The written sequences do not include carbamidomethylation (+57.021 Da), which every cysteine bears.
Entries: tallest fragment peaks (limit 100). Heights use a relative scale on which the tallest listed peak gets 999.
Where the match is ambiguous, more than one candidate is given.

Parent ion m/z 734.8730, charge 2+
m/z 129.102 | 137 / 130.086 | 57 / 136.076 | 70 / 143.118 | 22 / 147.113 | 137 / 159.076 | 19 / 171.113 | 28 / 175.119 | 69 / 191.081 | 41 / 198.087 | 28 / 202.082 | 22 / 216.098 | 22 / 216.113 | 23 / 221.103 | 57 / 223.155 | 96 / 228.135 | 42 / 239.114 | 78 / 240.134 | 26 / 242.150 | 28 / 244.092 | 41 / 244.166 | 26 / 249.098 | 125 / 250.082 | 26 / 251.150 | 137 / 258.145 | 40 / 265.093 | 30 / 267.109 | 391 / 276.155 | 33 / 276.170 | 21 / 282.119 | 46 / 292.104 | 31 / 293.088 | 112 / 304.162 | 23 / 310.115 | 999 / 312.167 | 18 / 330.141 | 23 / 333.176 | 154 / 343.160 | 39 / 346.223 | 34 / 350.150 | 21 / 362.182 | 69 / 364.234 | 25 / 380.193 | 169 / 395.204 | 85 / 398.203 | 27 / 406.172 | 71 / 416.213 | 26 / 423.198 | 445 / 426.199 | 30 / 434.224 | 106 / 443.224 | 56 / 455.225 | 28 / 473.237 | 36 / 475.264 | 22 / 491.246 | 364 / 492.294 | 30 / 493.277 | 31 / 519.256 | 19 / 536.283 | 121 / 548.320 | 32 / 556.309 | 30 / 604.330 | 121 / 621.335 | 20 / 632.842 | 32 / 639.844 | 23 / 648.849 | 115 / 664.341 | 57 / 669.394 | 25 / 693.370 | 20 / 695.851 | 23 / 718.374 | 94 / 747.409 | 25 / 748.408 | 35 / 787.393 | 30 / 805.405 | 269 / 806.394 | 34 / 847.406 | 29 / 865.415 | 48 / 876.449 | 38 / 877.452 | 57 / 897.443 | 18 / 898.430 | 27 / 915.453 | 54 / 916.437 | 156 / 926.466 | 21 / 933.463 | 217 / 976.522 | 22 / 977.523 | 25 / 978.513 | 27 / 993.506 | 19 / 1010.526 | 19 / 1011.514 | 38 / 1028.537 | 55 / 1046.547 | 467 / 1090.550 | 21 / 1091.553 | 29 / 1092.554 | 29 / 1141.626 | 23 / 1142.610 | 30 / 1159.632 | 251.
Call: [+43.0058]-EHLLQSNIGTGEK
Estimated probability: 99%
Not ruled out: none in contention
Mods: carbamylation on the N-terminus | Formula: C61H101N19O23 | Calculated mass: 1467.7318 Da | Error: -0.2 ppm | Protein's organism: Homo sapiens | Neutral mass: 1467.731 Da | Stretches of unproven order: none
What each peak is: [(129.102, "y1-H2O"), (130.086, "y1-NH3"), (143.118, "int IG-CO"), (147.113, "y1"), (159.076, "int GT"), (171.113, "int IG"), (198.087, "int QS-H2O"), (202.082, "int SN"), (216.098, "int QS"), (223.155, "int HL-CO"), (228.135, "int NI"), (242.150, "int LQ"), (251.150, "int HL"), (258.145, "y2-H2O"), (276.155, "y2"), (282.119, "a2"), (292.104, "b2-H2O"), (310.115, "b2"), (330.141, "int QSN"), (333.176, "y3"), (364.234, "int HLL"), (395.204, "a3"), (416.213, "y4-H2O"), (423.198, "b3"), (434.224, "y4"), (443.224, "int LQSN"), (473.237, "y5-H2O"), (491.246, "y5"), (492.294, "int HLLQ"), (536.283, "b4"), (604.330, "y6"), (639.844, "y12-H2O(2+)"), (648.849, "y12(2+)"), (664.341, "b5"), (718.374, "y7"), (787.393, "y8-H2O"), (805.405, "y8"), (847.406, "b7-H2O"), (865.415, "b7"), (915.453, "y9-H2O"), (916.437, "y9-NH3"), (933.463, "y9"), (1028.537, "y10-H2O"), (1046.547, "y10"), (1141.626, "y11-H2O"), (1142.610, "y11-NH3"), (1159.632, "y11")]

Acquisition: Source species: Homo sapiens. The sample: clinical group: histologically normal; time: adult; material: CD4+ T cells; extract: basic reversed-phase peptide fractionation; method: basic reversed-phase fractionation, LTQ Orbitrap Elite; fraction: 16. The peptides result from digestion with trypsin. Tandem mass spectra were obtained by HCD.